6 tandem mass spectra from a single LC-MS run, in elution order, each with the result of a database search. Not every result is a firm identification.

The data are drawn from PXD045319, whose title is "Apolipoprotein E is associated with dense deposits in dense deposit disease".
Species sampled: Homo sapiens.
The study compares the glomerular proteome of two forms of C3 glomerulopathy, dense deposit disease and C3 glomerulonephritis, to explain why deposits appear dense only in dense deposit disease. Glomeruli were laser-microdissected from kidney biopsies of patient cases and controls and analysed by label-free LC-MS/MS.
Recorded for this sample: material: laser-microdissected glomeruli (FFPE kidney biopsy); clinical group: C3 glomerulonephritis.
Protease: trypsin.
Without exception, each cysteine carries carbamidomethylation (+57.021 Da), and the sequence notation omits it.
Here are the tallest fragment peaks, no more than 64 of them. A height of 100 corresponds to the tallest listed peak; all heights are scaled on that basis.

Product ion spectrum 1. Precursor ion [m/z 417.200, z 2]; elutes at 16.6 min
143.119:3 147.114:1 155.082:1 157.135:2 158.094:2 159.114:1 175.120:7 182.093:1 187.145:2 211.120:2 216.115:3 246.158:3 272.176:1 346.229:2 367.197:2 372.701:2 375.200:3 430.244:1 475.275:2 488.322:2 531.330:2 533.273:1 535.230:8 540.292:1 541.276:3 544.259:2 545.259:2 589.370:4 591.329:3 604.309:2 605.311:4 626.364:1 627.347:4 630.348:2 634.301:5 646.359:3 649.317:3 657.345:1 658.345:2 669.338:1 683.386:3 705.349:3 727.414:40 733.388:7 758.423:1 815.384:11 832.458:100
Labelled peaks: 158.094 = y1-NH3+, 175.120 = y1+, 182.093 = b2-H2O+, 246.158 = y2+, 375.200 = y3+, 535.230 = y4+, 634.301 = y5+
Proposed peptide: QAVCEAR (90%)

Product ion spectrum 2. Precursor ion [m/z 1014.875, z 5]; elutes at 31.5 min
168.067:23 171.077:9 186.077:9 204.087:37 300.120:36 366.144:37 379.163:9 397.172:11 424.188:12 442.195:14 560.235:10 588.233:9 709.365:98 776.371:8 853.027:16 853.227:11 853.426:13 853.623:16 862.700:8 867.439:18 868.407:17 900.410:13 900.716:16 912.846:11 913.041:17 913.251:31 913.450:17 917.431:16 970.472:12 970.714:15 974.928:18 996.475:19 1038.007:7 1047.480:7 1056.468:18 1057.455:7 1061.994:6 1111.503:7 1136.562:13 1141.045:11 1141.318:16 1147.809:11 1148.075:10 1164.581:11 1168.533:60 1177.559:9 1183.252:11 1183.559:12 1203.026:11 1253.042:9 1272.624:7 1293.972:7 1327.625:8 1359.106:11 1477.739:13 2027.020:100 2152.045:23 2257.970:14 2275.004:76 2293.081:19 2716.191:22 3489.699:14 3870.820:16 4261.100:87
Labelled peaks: no assignments
Proposed peptide: unassigned

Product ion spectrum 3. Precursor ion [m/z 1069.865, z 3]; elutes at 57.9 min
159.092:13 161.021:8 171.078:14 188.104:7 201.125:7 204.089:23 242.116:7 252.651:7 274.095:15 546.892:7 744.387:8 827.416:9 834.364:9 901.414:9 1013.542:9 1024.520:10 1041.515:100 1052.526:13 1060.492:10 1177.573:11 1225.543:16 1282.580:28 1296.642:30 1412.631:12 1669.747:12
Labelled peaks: no assignments
Proposed peptide: unassigned

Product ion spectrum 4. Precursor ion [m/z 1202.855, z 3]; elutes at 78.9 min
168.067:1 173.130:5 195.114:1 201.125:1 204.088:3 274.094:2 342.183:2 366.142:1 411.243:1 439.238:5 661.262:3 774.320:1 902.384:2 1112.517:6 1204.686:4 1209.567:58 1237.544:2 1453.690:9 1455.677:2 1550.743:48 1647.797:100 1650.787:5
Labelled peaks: 173.130 = a2+, 195.114 = int(PP), 201.125 = b2+, 342.183 = int(PPF), 439.238 = int(PPPF), 661.262 = int(PDFWD), 774.320 = y7+, 902.384 = y8+, 1112.517 = y10+, 1209.567 = y11+, 1453.690 = y13+, 1550.743 = y14+, 1647.797 = y15+
Proposed peptide: TVSDCCPDFWDFCLGVPPPFPPIQGCMHGGR (90%)

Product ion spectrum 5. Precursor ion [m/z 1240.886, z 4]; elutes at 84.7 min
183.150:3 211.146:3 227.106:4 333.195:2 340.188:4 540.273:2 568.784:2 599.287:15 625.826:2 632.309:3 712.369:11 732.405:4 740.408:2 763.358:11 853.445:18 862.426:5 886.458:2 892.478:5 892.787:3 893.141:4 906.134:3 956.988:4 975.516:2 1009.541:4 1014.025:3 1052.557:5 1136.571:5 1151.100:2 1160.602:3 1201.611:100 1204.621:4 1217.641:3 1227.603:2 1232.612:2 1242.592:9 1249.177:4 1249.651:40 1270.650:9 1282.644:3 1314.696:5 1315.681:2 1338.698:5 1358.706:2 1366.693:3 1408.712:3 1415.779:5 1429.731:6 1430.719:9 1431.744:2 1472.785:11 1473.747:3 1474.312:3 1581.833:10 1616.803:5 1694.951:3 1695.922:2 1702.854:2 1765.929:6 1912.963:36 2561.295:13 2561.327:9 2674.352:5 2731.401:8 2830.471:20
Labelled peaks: no assignments
Proposed peptide: unassigned

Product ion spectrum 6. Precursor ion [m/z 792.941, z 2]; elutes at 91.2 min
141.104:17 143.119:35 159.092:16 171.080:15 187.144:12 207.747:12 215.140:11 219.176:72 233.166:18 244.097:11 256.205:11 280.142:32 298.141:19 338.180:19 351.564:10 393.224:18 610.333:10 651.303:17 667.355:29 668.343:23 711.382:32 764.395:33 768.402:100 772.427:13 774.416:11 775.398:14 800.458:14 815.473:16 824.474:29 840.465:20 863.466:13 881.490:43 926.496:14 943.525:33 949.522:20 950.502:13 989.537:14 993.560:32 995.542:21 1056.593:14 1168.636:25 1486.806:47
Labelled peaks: no assignments
Proposed peptide: none found